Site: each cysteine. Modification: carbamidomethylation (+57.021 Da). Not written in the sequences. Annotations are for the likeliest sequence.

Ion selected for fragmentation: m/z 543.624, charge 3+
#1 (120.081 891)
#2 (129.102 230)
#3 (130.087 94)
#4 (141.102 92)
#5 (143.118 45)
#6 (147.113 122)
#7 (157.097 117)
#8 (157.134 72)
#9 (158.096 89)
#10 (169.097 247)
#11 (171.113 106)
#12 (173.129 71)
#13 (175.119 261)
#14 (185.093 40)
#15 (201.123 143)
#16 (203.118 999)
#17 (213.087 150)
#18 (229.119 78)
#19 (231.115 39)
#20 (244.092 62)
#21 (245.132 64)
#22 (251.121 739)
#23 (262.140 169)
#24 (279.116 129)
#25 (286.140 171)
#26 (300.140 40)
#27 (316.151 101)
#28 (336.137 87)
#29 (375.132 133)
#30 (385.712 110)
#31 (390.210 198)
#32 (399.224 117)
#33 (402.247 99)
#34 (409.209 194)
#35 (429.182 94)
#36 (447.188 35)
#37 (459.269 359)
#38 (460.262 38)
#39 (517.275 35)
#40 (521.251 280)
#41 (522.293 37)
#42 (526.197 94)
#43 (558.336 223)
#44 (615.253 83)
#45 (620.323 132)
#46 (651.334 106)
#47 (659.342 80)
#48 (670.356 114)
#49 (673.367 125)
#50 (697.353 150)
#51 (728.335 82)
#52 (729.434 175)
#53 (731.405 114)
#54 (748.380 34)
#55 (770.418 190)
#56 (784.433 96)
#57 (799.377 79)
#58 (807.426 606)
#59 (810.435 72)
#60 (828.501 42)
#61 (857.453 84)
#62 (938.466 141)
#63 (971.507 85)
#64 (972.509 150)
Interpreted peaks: 459.269 = y(5); 175.119 = y(1); 558.336 = y(6); 770.418 = y(8); 201.123 = b(2); 673.367 = y(7); 385.712 = y(8)^2; 316.151 = b(3); 402.247 = y(4); 857.453 = y(9); 659.342 = b(6); 173.129 = a(2)
Match: LSDLMVISPDVGGVAR
Confidence in the match: probable
Mods: none; Elemental formula: C70H121N19O23S; Share of listed intensity explained: 18%; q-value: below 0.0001; Species: Paracoccus denitrificans; Neutral mass: 1627.850 Da

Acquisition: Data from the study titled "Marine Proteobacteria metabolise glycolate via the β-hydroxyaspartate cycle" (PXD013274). Taxon: Paracoccus denitrificans PD1222. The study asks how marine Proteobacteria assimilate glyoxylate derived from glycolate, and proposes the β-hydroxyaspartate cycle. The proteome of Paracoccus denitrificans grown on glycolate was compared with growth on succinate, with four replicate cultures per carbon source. The sample: strain: PD1222; material: cells; time: mid-exponential phase; extract: SDS lysate, tryptic peptides (SP3). Cleavage enzyme: trypsin. The instrument was Q Exactive.